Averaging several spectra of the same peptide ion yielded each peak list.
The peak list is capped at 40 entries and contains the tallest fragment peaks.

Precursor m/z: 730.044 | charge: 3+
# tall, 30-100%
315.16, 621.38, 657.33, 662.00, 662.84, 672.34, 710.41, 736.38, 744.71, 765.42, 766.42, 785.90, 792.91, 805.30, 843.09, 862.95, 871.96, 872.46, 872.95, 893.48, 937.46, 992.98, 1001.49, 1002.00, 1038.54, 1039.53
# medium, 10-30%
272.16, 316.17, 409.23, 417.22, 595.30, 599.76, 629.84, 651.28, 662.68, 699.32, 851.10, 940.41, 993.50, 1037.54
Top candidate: SVQMGTLFSSLGSQGSVLHPR
Estimated probability: 0.99
Runners-up: none close
Modified residues: none
Chemical formula: C94H154N28O30S
Calculated mass: 2187.1106 Da
Matched intensity: 56%
Order not fixed by the main ion series: S1-V2, G5-T6, S9-L11, G12-S13, G15-S16, V17-L18, P20-R21
Labelled peaks:
y2+	272.16
y3+	409.23
y5+	621.38
y7+	765.42
y8+	893.48
y10+	1037.54
y13++	662.84
y14++	736.38
y15++	792.91
y17++	871.96
y18++	937.46
y19++	1001.49
b3+	315.16
y17-H2O++	862.95
y19-NH3++	992.98
y7+ iso1	766.42
y17++ iso1	872.46
y17++ iso2	872.95
y19-NH3++ iso1	993.50
y10+ iso1	1038.54

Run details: This sample is of Zea mays origin. The technique used to fragment the peptides was CID.